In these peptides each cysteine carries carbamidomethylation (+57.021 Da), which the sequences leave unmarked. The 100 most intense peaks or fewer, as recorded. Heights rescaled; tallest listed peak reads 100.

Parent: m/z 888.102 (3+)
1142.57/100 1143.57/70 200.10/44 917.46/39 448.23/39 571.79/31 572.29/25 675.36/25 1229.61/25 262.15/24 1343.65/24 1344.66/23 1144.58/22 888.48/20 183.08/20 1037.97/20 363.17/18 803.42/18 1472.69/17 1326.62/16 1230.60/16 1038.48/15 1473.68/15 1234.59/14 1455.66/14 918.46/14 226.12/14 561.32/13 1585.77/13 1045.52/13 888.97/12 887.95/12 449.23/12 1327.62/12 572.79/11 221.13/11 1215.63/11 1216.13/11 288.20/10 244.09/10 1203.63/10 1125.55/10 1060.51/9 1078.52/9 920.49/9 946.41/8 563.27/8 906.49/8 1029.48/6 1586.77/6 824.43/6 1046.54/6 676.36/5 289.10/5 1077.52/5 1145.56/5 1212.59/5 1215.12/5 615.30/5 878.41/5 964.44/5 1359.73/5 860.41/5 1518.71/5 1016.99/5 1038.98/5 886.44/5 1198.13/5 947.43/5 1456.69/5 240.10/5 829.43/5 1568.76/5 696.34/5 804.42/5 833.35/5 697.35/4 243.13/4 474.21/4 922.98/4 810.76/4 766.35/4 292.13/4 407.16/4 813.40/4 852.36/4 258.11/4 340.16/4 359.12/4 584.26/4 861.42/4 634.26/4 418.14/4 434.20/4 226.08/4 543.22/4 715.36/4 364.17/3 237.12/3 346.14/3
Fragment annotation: {"183.08": "b(2)-NH3", "200.10": "b(2)", "226.08": "int(EN-H2O)", "226.12": "int(PQ)", "243.13": "int(LE)", "244.09": "int(EN)", "262.15": "y(2)", "292.13": "int(QY)", "340.16": "int(PQN)", "346.14": "b(3)-NH3", "363.17": "b(3)", "364.17": "b(3) M+1", "407.16": "int(YAGD)", "434.20": "b(4)", "448.23": "y(3)", "449.23": "y(3) M+1", "561.32": "y(4)", "563.27": "y(9)-NH3²⁺", "571.79": "y(9)²⁺", "572.29": "y(9)²⁺ M+1", "572.79": "y(9)²⁺ M+2", "615.30": "y(10)²⁺", "675.36": "y(5)", "676.36": "y(5) M+1", "803.42": "y(6)", "804.42": "y(6) M+1", "833.35": "b(9)-H2O", "917.46": "y(7)", "918.46": "y(7) M+1", "964.44": "b(10)", "1045.52": "y(8)", "1077.52": "b(11)", "1125.55": "y(9)-NH3", "1142.57": "y(9)", "1143.57": "y(9) M+1", "1144.58": "y(9) M+2", "1212.59": "y(10)-NH3", "1229.61": "y(10)", "1326.62": "y(11)-NH3", "1327.62": "y(11)-NH3 M+1", "1343.65": "y(11)", "1344.66": "y(11) M+1", "1455.66": "y(12)-NH3", "1472.69": "y(12)", "1473.68": "y(12) M+1", "1568.76": "y(13)-NH3", "1585.77": "y(13)", "1586.77": "y(13) M+1"}
Ranked matches:
1. AQYAGDSGTLLLENSPQNQNLWSR [99%]
Molecular formula: C114H176N34O40
Theoretical neutral mass: 2661.2783 Da
Explained intensity: 69%
Bonds covered: 16 of 23
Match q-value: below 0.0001
Neutral mass: 2661.284 Da
Residues the ladder does not order: A1-Q2, G5-L10, S23-R24

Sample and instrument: Digestion protease: trypsin. The measurements used Q Exactive HF as the mass spectrometer and HCD for fragmentation.